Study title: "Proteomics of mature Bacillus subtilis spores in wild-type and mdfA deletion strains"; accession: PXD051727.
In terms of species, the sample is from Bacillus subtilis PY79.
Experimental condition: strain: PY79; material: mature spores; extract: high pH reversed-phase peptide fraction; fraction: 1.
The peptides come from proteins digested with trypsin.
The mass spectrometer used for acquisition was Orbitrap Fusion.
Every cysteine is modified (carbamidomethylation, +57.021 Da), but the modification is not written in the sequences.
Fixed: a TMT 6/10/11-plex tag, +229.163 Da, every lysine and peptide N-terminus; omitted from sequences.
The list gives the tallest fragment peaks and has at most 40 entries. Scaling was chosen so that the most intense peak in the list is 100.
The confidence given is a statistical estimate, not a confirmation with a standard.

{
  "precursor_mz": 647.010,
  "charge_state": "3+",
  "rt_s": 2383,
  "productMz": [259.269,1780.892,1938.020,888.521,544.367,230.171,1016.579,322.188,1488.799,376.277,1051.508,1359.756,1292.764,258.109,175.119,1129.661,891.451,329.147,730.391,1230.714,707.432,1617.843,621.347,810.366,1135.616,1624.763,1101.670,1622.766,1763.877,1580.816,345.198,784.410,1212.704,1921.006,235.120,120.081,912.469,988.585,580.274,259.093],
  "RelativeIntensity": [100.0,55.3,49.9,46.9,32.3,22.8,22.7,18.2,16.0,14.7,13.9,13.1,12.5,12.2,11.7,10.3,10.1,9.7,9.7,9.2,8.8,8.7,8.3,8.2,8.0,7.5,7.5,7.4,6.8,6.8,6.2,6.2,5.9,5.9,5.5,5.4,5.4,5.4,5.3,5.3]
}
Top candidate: EKGDQITEEEFR (prob. 99%)
Modified residues: only the fixed ones; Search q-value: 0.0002; Protein: Cyclic-di-AMP phosphodiesterase PgpH (pgpH, P46344); Neutral mass: 1938.008 Da
Peak annotations: 175.119 y1 +R, 322.188 y2 +F, 580.274 y4 +EE, 810.366 y6 +TE, 1051.508 y8 +QI, 1580.816 y11 +KGD, 888.521 b4, 1016.579 b5 +Q, 1129.661 b6 +I, 1230.714 b7 +T, 1359.756 b8 +E, 1488.799 b9 +E, 1617.843 b10 +E, 1212.704 b7-H2O, 988.585 a5, 1101.670 a6, 120.081 Imm-F, 230.171 cleaved tag